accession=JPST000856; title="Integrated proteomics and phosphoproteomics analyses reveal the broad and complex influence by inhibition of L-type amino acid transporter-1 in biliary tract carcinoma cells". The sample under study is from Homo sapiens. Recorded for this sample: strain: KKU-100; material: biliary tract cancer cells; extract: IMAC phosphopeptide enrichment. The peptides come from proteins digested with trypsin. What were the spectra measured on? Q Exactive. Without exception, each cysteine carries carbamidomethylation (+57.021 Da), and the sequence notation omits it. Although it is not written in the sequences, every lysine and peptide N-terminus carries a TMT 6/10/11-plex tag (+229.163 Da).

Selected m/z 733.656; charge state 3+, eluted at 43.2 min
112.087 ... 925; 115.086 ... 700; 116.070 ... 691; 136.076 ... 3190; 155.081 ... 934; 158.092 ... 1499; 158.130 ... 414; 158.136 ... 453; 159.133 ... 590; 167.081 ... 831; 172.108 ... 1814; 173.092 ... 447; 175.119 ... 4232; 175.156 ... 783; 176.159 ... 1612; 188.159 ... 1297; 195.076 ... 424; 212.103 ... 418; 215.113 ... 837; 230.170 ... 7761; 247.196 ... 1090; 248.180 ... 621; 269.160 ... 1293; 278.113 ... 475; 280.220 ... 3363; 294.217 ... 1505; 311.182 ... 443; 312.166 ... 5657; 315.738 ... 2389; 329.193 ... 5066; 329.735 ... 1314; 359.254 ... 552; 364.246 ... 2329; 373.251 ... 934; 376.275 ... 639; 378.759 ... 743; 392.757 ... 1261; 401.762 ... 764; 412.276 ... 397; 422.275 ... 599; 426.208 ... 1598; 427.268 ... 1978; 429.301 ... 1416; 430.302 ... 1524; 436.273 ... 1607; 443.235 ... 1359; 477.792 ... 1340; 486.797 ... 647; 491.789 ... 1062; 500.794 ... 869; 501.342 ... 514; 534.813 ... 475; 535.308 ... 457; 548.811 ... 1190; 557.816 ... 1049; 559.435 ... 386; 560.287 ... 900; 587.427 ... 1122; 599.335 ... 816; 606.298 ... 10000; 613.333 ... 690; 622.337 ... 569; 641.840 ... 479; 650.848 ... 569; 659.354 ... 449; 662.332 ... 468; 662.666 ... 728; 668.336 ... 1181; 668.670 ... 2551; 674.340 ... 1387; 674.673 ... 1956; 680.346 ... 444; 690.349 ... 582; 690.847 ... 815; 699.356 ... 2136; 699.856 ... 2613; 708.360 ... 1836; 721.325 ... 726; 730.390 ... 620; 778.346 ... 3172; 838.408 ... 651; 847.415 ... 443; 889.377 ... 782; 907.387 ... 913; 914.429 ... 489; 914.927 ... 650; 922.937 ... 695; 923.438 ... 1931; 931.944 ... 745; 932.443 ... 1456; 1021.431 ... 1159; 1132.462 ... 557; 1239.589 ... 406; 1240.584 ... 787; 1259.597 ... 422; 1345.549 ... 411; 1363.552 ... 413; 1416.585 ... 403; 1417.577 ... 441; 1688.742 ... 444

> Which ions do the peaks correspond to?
{"y1": 175.119, "y3": 329.193, "y4": 443.235, "y5": 606.298, "y6": 721.325, "y7": 778.346, "y8": 907.387, "y9": 1021.431, "b1": 587.427, "b1^2": 294.217, "b2^2": 329.735, "y1-NH3": 158.092, "y2-NH3": 215.113, "y3-H2O": 311.182, "y3-NH3": 312.166, "y4-NH3": 426.208, "y8-H2O": 889.377, "y10-H2O": 1132.462, "b3-H3PO4^2": 364.246, "b4-H3PO4^2": 392.757, "a1": 559.435, "R-NH3 immonium": 112.087, "Y immonium": 136.076, "tag ion": 230.170}

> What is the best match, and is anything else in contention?
KAS(ph)GS(ph)ENEGDYNPGR, 0.99

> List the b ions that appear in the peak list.
b1 and b2.

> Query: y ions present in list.
y1, y3, y4, y5, y6, y7, y8 and y9.

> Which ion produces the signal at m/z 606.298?
Peak at m/z 606.298, assigned y5: the last 5 residues (YNPGR), charge 1+.